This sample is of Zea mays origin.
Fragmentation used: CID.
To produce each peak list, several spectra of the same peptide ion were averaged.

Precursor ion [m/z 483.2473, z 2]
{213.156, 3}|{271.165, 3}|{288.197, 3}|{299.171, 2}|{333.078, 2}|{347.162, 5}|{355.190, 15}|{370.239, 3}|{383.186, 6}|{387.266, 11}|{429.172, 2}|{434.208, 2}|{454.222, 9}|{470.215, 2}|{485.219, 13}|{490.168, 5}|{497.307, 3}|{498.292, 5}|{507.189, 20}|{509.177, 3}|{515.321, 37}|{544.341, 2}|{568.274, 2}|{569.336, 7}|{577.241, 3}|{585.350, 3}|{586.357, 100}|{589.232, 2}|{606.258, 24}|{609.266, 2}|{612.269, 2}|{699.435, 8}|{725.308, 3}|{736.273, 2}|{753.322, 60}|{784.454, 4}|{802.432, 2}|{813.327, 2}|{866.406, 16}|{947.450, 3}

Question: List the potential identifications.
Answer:
1. VLFVC[+57.0215]GDR | firm, 99%

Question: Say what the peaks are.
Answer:
| m/z | ion |
|---|---|
| 213.156 | b2 |
| 333.078 | internal C[+57.0215]GD |
| 347.162 | y3 |
| 490.168 | y4-NH3 |
| 507.189 | y4 |
| 589.232 | y5-NH3 |
| 606.258 | y5 |
| 753.322 | y6 |
| 866.406 | y7 |

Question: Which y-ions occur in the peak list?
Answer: y3, y4, y5, y6 and y7.

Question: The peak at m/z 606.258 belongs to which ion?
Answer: mz=606.258; ion=y5; description=the last 5 residues (VCGDR), charge 1+

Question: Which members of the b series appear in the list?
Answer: b2.